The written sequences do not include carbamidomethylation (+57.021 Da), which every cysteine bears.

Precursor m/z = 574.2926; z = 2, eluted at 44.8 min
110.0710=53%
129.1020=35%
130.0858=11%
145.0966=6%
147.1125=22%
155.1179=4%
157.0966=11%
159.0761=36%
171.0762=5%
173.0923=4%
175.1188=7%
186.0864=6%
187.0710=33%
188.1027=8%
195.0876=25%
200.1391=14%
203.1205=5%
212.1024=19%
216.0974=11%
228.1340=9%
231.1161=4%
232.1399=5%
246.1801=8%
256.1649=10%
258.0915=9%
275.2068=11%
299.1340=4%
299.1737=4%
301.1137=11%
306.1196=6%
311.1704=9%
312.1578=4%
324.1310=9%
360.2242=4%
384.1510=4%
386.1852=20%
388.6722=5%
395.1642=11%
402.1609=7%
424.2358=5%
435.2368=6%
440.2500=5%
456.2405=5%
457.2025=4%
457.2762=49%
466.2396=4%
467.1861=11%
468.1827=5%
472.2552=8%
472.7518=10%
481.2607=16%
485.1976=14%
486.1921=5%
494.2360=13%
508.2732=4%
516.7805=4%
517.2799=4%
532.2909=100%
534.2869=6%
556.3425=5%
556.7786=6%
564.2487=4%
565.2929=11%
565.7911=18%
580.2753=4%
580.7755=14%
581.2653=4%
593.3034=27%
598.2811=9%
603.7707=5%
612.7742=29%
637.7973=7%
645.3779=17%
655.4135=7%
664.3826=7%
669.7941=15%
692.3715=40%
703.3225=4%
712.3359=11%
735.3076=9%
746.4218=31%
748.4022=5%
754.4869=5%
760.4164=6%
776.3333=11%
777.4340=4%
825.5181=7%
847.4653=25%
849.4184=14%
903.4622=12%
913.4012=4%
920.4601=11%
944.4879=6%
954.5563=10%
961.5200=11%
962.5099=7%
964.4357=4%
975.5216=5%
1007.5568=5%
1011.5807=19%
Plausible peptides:
1. DANTTIPCKK, probability 99%
Mods: only the fixed ones
Elemental formula: C47H82N14O17S
Theoretical neutral mass: 1146.5703 Da
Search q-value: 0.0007
Explained peaks: 147.1125 [y1+], 275.2068 [y2+], 435.2368 [y3+], 532.2909 [y4+], 645.3779 [y5+], 746.4218 [y6+], 847.4653 [y7+], 424.2358 [y7++], 961.5200 [y8+], 481.2607 [y8++], 516.7805 [y9++], 187.0710 [b2+], 301.1137 [b3+], 402.1609 [b4+], 129.1020 [y1-H2O+], 130.0858 [y1-NH3+], 944.4879 [y8-NH3+], 472.2552 [y8-H2O++], 472.7518 [y8-NH3++], 384.1510 [b4-H2O+], 485.1976 [b5-H2O+], 598.2811 [b6-H2O+], 159.0761 [a2+], 565.2929 [prec-H2O++], 386.1852 [int PCK], 517.2799 [y9++ M+1]

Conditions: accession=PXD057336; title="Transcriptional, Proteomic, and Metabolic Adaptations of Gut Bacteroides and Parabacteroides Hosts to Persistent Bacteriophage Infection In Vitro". Digestion was done with trypsin. Acquisition: HCD on Orbitrap Exploris 480.